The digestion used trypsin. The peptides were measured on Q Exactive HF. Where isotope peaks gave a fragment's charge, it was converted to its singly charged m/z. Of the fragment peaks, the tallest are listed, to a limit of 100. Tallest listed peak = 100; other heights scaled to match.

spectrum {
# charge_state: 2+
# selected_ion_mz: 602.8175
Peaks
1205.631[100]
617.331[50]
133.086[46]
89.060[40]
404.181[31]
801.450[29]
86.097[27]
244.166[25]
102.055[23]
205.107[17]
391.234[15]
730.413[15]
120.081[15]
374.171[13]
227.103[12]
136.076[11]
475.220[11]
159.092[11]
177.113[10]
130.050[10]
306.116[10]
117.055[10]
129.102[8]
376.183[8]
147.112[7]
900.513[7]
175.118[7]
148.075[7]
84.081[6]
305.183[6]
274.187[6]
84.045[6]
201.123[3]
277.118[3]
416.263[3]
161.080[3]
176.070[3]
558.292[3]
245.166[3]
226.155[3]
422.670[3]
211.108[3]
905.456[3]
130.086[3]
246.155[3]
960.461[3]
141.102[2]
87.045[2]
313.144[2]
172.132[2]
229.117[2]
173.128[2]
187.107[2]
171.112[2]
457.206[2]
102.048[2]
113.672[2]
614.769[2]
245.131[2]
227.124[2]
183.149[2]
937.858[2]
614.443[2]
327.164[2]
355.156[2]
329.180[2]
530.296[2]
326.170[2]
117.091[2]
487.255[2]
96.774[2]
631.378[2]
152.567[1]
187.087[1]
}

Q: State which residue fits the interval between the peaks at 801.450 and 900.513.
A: Gap: 99.063 | Match: valine (V) | Residue mass: 99.068

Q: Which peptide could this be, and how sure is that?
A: [+27.9949]-FEVALPEFPK 0.85 or anything else 0.15

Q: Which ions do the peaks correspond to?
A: 84.045: immonium E-H2O | 84.081: immonium K-NH3 | 86.097: immonium L/I | 102.055: immonium E | 120.081: immonium F | 129.102: y1-H2O | 130.086: y1-NH3 | 147.112: y1 | 148.075: a1 | 176.070: b1 | 226.155: y2-H2O | 244.166: y2 | 277.118: a2 | 374.171: int PEF | 376.183: a3 | 391.234: y3 | 404.181: b3 | 457.206: b4-H2O | 475.220: b4 | 487.255: int LPEF | 617.331: y5 | 730.413: y6 | 801.450: y7 | 900.513: y8

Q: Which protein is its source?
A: ATP-dependent RNA helicase SUB2 (SMACR_05233, A0A8S8ZT97), residues 414 to 423.

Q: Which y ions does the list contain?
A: y1, y2, y3, y5, y6, y7 and y8.

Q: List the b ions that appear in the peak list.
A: b1, b3 and b4.